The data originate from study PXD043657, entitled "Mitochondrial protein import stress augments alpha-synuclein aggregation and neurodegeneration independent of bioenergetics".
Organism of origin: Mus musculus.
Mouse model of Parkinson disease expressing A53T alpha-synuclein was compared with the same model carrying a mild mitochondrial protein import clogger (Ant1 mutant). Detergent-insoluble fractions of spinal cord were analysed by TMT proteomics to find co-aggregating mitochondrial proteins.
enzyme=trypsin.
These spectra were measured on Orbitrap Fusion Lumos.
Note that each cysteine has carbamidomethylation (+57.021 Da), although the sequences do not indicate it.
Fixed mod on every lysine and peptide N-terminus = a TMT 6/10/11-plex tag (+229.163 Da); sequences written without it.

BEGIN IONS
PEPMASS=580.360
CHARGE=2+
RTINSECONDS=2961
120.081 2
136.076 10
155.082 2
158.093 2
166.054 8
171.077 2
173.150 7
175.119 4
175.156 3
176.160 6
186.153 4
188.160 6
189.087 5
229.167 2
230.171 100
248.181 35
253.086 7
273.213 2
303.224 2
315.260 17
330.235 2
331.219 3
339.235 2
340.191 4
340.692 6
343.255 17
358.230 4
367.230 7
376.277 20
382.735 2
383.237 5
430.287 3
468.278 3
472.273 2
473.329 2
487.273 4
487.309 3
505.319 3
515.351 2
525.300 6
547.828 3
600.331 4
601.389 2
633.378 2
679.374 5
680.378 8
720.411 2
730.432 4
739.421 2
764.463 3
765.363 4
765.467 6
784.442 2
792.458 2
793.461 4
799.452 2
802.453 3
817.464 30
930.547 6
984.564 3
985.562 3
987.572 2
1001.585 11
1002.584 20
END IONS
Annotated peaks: 230.171 -> intact tag; 817.464 -> y6; 376.277 -> y1; 343.255 -> b1; 315.260 -> a1; 730.432 -> y5; 430.287 -> b2; 487.309 -> y3-NH3; 784.442 -> b6; 799.452 -> y6-H2O; 601.389 -> y4
Proposed peptides:
  ISEPAGK [fairly high]
Modifications: only the fixed ones; Chemical formula: C46[13C]8H92N10[15N]2O15; Calculated mass: 1158.7014 Da; Share of listed intensity explained: 44%; Bonds covered: 4 of 6; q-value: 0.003; From protein: Bromodomain PHD finger transcription factor (Bptf, A2A654); Protein's organism: Mus musculus; Neutral mass: 1158.705 Da